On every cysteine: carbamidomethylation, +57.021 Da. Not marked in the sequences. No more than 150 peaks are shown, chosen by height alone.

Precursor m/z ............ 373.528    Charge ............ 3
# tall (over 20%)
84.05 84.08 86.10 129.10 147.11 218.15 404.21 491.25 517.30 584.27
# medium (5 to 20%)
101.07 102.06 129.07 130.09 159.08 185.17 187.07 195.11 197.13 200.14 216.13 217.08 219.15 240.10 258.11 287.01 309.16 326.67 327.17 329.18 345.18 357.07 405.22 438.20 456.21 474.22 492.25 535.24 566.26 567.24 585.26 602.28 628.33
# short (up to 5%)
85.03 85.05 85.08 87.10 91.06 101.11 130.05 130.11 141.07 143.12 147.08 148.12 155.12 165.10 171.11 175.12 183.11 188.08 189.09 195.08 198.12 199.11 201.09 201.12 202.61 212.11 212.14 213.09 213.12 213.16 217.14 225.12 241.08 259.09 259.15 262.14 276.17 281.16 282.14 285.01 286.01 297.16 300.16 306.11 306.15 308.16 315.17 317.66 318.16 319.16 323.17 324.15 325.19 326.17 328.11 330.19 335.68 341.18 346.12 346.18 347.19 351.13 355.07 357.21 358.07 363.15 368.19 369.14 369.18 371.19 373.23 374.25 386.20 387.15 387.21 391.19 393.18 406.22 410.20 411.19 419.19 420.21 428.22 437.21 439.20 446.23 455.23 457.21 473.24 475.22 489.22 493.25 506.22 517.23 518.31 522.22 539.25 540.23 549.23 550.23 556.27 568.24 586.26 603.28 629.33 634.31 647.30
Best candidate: KSEEQIGEAK, near certain, 99%
Matched intensity: 76%
Bonds covered: 8 of 9
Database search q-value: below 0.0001
Organism: Mus musculus
Order taken from the database: K1-S2
Fragment annotation: 147.11 y(1), 218.15 y(2), 347.19 y(3), 404.21 y(4), 202.61 y(4)++, 517.30 y(5), 259.15 y(5)++, 216.13 b(2), 345.18 b(3), 474.22 b(4), 602.28 b(5), 129.10 y(1)-H2O, 130.09 y(1)-NH3, 200.14 y(2)-H2O, 201.12 y(2)-NH3, 329.18 y(3)-H2O, 165.10 y(3)-H2O++, 386.20 y(4)-H2O, 628.33 y(6)-NH3, 198.12 b(2)-H2O, 199.11 b(2)-NH3, 327.17 b(3)-H2O, 456.21 b(4)-H2O, 584.27 b(5)-H2O, 585.26 b(5)-NH3, 101.11 a(1), 143.12 internal IG-CO, 159.08 internal GE-CO, 171.11 internal IG, 187.07 internal GE, 189.09 internal SE-CO, 201.09 internal EA, 217.08 internal SE, 240.10 internal EQ-H2O, 241.08 internal EE-H2O, 258.11 internal EQ, 259.09 internal EE, 282.14 internal IGE-H2O, 300.16 internal IGE, 328.11 internal SEE-H2O, 346.12 internal SEE, 369.14 internal EEQ-H2O, 371.19 internal EQI, 387.15 internal EEQ, 428.22 internal EQIG, 84.05 imm E-H2O, 84.08 imm K-NH3, 86.10 imm L/I, 101.07 imm Q, 102.06 imm E, 85.05 imm E-H2O isotope, 85.08 imm K-NH3 isotope, 87.10 imm L/I isotope, 130.11 y(1)-H2O isotope, 148.12 y(1) isotope, 188.08 internal GE isotope, 217.14 b(2) isotope, 219.15 y(2) isotope, 330.19 y(3)-H2O isotope, 346.18 b(3) isotope, 387.21 y(4)-H2O isotope, 405.22 y(4) isotope, 406.22 y(4) 2nd isotope, 475.22 b(4) isotope, 586.26 b(5)-NH3 isotope, 603.28 b(5) isotope

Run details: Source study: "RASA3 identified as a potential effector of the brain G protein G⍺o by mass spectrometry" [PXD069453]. The material is from Mus musculus. The proteins had been digested by trypsin. MS/MS acquired on Q Exactive Plus.